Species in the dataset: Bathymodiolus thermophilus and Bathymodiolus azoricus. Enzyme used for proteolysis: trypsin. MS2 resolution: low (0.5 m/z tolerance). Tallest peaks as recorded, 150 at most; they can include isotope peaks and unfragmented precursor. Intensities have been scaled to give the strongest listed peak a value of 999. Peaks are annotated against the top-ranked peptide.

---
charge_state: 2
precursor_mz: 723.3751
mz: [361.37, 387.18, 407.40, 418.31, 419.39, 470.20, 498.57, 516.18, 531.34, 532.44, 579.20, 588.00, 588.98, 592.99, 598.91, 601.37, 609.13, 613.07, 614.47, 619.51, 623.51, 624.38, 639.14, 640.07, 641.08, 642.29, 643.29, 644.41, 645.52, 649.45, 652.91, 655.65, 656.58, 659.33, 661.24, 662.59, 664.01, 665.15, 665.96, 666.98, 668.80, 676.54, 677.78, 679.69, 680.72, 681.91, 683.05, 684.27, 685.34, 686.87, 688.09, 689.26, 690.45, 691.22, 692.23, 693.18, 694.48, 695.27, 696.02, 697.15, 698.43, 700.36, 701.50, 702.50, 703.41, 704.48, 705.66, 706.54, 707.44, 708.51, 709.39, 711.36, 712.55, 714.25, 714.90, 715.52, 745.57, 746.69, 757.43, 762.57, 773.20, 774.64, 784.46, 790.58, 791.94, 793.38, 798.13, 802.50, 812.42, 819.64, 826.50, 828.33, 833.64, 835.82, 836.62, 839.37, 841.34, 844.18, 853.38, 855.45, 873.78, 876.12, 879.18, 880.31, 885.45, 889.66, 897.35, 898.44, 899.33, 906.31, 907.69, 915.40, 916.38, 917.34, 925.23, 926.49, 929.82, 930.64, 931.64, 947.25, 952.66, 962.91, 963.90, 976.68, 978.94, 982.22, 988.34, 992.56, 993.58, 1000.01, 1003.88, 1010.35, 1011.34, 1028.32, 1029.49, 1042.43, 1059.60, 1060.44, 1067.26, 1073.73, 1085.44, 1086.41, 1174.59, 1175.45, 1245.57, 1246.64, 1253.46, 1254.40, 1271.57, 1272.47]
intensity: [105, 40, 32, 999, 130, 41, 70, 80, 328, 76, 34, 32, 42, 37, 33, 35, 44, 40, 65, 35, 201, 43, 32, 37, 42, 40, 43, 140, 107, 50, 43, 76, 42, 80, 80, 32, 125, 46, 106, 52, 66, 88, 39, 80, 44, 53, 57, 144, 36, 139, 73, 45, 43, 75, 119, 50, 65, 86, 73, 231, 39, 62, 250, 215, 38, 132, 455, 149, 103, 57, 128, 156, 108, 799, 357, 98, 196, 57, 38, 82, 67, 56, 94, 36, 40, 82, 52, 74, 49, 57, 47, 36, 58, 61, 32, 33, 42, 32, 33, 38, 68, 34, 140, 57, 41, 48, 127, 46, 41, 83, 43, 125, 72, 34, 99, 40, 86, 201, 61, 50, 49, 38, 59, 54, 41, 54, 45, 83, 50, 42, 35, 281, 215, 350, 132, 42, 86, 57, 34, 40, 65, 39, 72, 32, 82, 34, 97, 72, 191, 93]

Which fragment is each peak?
361.37 [y2 +WR], 418.31 [y3 +G], 531.34 [y4 +I], 644.41 [y5 +L], 745.57 [y6 +T], 930.64 [y8 +GQ], 1059.60 [y9 +E], 1174.59 [y10 +D], 1245.57 [y11 +A], 623.51 [y11(2+)], 387.18 [b4], 701.50 [b7 +EGQ], 802.50 [b8 +T], 915.40 [b9 +L], 1028.32 [b10 +I], 1271.57 [b12 +GW], 684.27 [b7-17], 784.46 [b8-18], 897.35 [b9-18], 714.25 [prec-18(2+)], 419.39 [y3 iso1], 532.44 [y4 iso1], 685.34 [b7-17 iso1], 746.69 [y6 iso1], 916.38 [b9 iso1], 931.64 [y8 iso1], 1029.49 [b10 iso1], 1060.44 [y9 iso1], 1175.45 [y10 iso1], 1246.64 [y11 iso1], 1272.47 [b12 iso1]

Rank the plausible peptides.
1. SIADEGQTLIGWR [99%]

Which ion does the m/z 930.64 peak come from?
The m/z 930.64 peak is y8, meaning the last 8 residues (GQTLIGWR), charge 1+.

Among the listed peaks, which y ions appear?
y2, y3, y4, y5, y6, y8, y9, y10 and y11.

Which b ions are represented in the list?
b4, b7, b8, b9, b10 and b12.